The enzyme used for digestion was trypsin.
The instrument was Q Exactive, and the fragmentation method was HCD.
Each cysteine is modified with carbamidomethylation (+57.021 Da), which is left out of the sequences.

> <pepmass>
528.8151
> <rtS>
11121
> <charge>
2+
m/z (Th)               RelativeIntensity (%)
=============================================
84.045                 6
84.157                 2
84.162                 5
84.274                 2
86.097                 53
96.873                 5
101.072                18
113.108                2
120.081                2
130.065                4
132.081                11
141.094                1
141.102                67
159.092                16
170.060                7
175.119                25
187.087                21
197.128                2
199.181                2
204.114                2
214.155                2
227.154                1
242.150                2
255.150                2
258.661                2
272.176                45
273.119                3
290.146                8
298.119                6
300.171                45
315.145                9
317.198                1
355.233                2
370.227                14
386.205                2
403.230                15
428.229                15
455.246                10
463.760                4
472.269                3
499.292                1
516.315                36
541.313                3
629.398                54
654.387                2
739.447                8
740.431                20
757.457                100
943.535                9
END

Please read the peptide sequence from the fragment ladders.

A neutral mass of 1055.616 Da follows from the precursor at m/z 528.8151 with charge 2+.

Beginning at water plus a proton (19.018), read the y ions from the C-terminus:
y1 175.119: +156.101 = R
y2 290.146: +115.027 = D
y3 403.230: +113.084 = L/I
y4 516.315: +113.085 = L/I
y5 629.398: +113.083 = L/I
y6 757.457: +128.059 = Q
y7 943.535: +186.078 = W
From the end of the y ladder to the whole peptide (MH+): 113.09 = L/I

From a start of one proton (1.007), the b ions read from the N-terminal end:
b2 300.171: +299.164 = possibly L/I + W
b3 428.229: +128.058 = Q
b4 541.313: +113.084 = L/I

LWQILLDR, calculated mass 1055.613 Da, is the peptide that was matched. Caveat: nothing in these steps tells L from I.

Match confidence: firm
Interpreted peaks:
84.05 → imm. Q-17
86.10 → imm. L/I
101.07 → imm. Q
159.09 → imm. W
175.12 → y1
214.16 → internal QI-28
242.15 → internal QI
258.66 → y4^2+
272.18 → a2
273.12 → y2-17
290.15 → y2
300.17 → b2
315.15 → internal WQ
355.23 → internal QIL
370.23 → y6-18^2+
386.21 → y3-17
403.23 → y3
428.23 → b3
463.76 → y7-17^2+
472.27 → y7^2+
499.29 → y4-17
516.32 → y4
541.31 → b4
629.40 → y5
739.45 → y6-18
740.43 → y6-17
757.46 → y6
943.54 → y7